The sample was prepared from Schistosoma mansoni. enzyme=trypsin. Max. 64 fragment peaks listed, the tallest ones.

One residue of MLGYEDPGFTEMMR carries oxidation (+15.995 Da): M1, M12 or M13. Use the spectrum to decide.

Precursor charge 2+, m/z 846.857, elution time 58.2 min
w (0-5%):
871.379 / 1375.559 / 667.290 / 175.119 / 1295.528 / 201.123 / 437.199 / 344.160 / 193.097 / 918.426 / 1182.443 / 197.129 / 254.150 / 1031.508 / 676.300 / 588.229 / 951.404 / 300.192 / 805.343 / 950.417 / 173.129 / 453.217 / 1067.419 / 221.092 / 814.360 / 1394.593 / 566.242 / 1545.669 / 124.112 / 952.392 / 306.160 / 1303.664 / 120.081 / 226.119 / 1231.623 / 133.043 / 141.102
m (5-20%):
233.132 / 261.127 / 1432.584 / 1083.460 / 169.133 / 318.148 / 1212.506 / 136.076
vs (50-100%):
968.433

The modified site is M1, giving M(ox)LGYEDPGFTEMMR. Checked against b2 at 261.127, y8 at 968.433 and y12 at 1432.584: M1 fits, no fit for M12. There is a fit between b2 at 261.127, y8 at 968.433 and y12 at 1432.584 and M1, and none between b2 at 261.127, y8 at 968.433 and y12 at 1432.584 and M13.

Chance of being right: 99%
Fragment assignments: 175.119 (y1), 306.160 (y2), 437.199 (y3), 566.242 (y4), 667.290 (y5), 814.360 (y6), 871.379 (y7), 968.433 (y8), 1083.460 (y9), 1212.506 (y10), 1375.559 (y11), 1432.584 (y12), 1545.669 (y13), 261.127 (b2), 318.148 (b3), 950.417 (y8-H2O), 951.404 (y8-NH3), 197.129 (b2-CH4SO), 254.150 (b3-CH4SO), 233.132 (a2), 193.097 (GY-CO internal), 221.092 (GY internal), 120.081 (imm. F), 136.076 (imm. Y)
Looks chimeric with: DIC(cam)ASLLLESGNNER (2+), giving 676.300 (y6), 805.343 (y7), 918.426 (y8), 1031.508 (y9), 1231.623 (y11)